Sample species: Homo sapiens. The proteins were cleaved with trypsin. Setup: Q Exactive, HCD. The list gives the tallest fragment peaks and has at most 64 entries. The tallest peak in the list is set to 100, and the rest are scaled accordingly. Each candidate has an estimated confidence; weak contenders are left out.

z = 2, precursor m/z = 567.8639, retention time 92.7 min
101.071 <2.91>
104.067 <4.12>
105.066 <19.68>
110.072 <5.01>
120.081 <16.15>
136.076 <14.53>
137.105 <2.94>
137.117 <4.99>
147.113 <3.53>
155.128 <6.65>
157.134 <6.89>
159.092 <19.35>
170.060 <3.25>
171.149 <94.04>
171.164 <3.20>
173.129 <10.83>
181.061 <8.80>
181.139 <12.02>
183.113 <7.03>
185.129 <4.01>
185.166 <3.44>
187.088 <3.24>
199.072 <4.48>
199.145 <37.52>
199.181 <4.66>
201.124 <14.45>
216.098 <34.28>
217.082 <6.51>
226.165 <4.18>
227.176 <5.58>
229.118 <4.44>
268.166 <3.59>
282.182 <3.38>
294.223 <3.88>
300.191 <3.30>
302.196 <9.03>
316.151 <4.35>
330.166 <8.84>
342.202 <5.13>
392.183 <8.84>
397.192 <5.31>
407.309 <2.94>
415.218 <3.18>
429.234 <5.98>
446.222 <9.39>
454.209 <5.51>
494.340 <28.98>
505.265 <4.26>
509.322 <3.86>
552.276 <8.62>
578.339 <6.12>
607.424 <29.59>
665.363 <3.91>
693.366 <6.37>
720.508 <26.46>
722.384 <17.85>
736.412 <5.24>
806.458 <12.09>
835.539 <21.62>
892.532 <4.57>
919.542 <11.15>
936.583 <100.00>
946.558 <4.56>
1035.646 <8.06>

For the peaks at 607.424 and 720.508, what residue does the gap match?
Gap of 113.084 observed, consistent with residue mass 113.084 for leucine or isoleucine (L/I).

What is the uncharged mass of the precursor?
Subtract 1.00728 from the m/z and multiply the result by 2: 1133.713 Da.

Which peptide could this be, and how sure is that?
VVTDLISLIR(+6) (99%)

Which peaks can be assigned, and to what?
936.583: y8
171.149: a2
199.145: b2
607.424: y5
494.340: y4
720.508: y6
835.539: y7
201.124: VT internal
181.139: y1
173.129: VT-CO internal
330.166: TDL internal
1035.646: y9
183.113: VT-H2O internal
217.082: TD internal
429.234: VTDL internal
227.176: LI internal
342.202: DLI internal
199.181: LI-CO internal
199.072: TD-H2O internal
229.118: DL internal
316.151: VTD internal
294.223: y2
509.322: y9-H2O 2+
282.182: b3-H2O
300.191: b3
415.218: b4
407.309: y3

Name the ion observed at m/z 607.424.
The ion y5 gives the peak at m/z 607.424; it corresponds to the last 5 residues (ISLIR), charge 1+.

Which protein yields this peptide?
Coilin (COIL, P38432), residues 37 to 46.

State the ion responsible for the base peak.
m/z 936.583 is y8: the last 8 residues (TDLISLIR), charge 1+.